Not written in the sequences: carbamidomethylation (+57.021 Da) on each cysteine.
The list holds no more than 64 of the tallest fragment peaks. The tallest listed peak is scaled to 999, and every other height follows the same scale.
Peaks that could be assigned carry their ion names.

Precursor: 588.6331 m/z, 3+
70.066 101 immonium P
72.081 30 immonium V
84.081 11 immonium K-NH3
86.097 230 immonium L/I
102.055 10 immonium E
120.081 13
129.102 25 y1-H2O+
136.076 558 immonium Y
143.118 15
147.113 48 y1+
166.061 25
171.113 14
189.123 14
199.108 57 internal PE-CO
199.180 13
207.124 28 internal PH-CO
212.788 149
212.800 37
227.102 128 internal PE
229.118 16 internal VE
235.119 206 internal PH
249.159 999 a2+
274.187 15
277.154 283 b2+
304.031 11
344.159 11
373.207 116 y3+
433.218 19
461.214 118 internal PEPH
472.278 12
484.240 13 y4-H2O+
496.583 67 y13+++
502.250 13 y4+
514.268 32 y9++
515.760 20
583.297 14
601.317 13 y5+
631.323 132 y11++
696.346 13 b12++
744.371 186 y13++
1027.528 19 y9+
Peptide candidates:
1) YLPEPHPESLVEPEK (99%)
Modified residues: none
Monoisotopic mass: 1762.8778 Da
Error: -0.2 ppm
Explained intensity: 90%
Cleavages seen: 7 of 14
Protein match: 2-oxoglutarate dehydrogenase, mitochondrial (CNAG_03674, J9VKN8)
Taxon: Cryptococcus neoformans
Measured neutral mass: 1762.877 Da
Order not shown by the fragments: Y1-L2, P3-E4, P5-H6, P7-L10, P13-E14

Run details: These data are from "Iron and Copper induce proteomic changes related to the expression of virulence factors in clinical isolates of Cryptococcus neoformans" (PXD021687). Sample source (organism): Cryptococcus neoformans VNI. Conditions of this sample: strain: clinical isolate 2807 (VNI); material: cytoplasmic protein extract of yeast cells; medium: minimal medium. Proteins were subjected to digestion with trypsin. Acquisition instrument: Q Exactive HF.